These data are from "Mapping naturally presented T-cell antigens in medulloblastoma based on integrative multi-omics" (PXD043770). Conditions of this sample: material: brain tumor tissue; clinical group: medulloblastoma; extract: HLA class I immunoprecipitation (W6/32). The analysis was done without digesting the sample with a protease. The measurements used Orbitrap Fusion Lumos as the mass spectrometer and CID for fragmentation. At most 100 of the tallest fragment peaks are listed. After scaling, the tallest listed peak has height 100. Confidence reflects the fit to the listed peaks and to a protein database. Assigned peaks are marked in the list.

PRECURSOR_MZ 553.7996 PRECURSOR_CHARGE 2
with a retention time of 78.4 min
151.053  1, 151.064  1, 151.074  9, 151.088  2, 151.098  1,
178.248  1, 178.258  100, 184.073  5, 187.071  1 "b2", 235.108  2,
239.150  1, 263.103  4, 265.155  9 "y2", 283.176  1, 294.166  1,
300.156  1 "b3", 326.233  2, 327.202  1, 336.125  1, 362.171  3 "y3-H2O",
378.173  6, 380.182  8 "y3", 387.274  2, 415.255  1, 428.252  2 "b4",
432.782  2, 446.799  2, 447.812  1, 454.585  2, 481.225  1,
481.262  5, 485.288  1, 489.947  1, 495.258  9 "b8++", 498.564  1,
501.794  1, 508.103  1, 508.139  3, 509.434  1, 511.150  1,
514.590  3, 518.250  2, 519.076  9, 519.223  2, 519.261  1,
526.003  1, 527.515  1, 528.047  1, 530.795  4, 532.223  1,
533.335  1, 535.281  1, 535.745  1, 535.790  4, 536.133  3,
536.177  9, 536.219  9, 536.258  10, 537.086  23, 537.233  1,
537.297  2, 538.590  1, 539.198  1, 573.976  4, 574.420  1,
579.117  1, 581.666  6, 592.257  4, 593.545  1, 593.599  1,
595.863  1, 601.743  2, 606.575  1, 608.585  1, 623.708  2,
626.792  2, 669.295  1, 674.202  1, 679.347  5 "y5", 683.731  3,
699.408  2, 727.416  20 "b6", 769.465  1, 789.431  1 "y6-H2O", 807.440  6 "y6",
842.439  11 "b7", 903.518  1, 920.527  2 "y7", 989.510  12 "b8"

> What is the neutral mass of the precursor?
M = (m/z − 1.00728) × 2 = 1105.585 Da.

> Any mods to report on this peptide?
Negative.

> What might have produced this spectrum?
GEIKWIDFV (0.99)

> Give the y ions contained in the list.
y2, y3, y5, y6 and y7.

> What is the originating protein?
Lupus La protein (SSB, P05455), residues 257 to 265.

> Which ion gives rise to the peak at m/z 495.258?
m/z 495.258 corresponds to b8++, i.e. the first 8 residues (GEIKWIDF), charge 2+.